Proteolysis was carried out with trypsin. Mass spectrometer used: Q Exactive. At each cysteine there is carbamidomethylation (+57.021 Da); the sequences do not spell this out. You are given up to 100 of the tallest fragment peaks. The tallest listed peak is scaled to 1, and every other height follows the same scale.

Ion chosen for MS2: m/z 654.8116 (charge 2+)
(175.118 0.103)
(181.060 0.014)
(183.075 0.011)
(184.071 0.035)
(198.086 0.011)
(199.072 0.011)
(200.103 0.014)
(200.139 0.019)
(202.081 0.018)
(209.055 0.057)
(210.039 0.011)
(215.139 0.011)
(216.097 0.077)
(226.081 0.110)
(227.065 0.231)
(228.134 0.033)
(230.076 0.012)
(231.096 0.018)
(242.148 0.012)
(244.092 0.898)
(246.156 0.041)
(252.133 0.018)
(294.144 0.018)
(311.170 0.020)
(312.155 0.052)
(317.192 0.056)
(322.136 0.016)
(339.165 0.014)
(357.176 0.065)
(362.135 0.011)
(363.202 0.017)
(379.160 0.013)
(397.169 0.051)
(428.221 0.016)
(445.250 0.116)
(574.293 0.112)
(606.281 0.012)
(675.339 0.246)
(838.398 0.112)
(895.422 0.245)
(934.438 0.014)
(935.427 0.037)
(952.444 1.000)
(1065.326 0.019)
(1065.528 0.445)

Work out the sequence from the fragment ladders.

With m/z 654.8116 and charge 2+, the precursor has a neutral mass of 1307.609 Da.

y series, C-terminal end first, starting from the mass of water plus a proton (19.018):
y1 175.118: +156.100 = R
y2 246.156: +71.038 = A
y3 317.192: +71.036 = A
y4 445.250: +128.058 = Q
y5 574.293: +129.043 = E
y6 675.339: +101.046 = T
y7 838.398: +163.059 = Y
y8 895.422: +57.024 = G
y9 952.444: +57.022 = G
y10 1065.528: +113.084 = L/I
What is left from the last y ion to MH+: 243.09 = possibly D + Q, or E + N, or G + W

b series, read from the N-terminus, beginning at a proton (1.007):
b2 244.092: +243.085 = possibly D + Q, or E + N, or G + W
b3 357.176: +113.084 = L/I

Together the steps give [gap 243.085]LGGYTEQAAR, with each open stretch written as its mass. Read L as L or I.

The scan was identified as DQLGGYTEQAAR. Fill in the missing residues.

- DQ: calculated 243.086, observed 243.085
The peptide's calculated mass is 1307.611 Da.

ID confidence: near certain
Ion assignments:
m/z 175.118: y1
m/z 200.103: int QA
m/z 216.097: a2
m/z 226.081: b2-H2O
m/z 227.065: b2-NH3
m/z 228.134: int LGG
m/z 231.096: int TE
m/z 242.148: int QL
m/z 244.092: b2
m/z 246.156: y2
m/z 317.192: y3
m/z 322.136: int GYT
m/z 339.165: b3-H2O
m/z 357.176: b3
m/z 379.160: int GGYT
m/z 397.169: b4-NH3
m/z 428.221: y4-NH3
m/z 445.250: y4
m/z 574.293: y5
m/z 675.339: y6
m/z 838.398: y7
m/z 895.422: y8
m/z 934.438: y9-H2O
m/z 935.427: y9-NH3
m/z 952.444: y9
m/z 1065.528: y10